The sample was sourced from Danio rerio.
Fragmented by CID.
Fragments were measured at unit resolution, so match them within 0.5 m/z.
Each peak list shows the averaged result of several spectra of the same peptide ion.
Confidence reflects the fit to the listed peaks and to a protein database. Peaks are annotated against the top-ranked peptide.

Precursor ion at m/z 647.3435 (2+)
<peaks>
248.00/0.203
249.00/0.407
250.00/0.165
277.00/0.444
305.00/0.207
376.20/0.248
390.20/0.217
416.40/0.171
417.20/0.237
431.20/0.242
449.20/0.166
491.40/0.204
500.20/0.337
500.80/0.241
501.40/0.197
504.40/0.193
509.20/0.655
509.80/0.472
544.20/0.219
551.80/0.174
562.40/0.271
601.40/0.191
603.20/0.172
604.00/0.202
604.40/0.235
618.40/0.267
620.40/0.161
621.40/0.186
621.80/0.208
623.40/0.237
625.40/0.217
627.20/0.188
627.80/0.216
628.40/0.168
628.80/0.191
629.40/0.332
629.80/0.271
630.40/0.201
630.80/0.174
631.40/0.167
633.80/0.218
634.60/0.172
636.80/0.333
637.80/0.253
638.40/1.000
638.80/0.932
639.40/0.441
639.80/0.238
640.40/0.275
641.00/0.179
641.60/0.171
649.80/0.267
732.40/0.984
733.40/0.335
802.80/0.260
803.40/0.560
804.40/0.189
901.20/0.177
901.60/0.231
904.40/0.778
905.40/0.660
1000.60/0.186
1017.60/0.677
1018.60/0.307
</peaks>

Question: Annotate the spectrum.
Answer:
248.00: y2+
305.00: y3+
376.20: y4+
504.40: y5+
618.40: y6+
732.40: y7+
803.40: y8+
904.40: y9+
1017.60: y10+
509.20: y10++
277.00: b2+
390.20: b3+
491.40: b4+
562.40: b5+
544.20: b5-H2O+
249.00: a2+
638.40: prec-H2O++
733.40: y7+ iso1
804.40: y8+ iso1
1018.60: y10+ iso1

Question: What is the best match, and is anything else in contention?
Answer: YIITANNQAGTK, 0.99

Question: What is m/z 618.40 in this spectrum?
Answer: The identity of the m/z 618.40 peak is y6+: the last 6 residues (NQAGTK), charge 1+.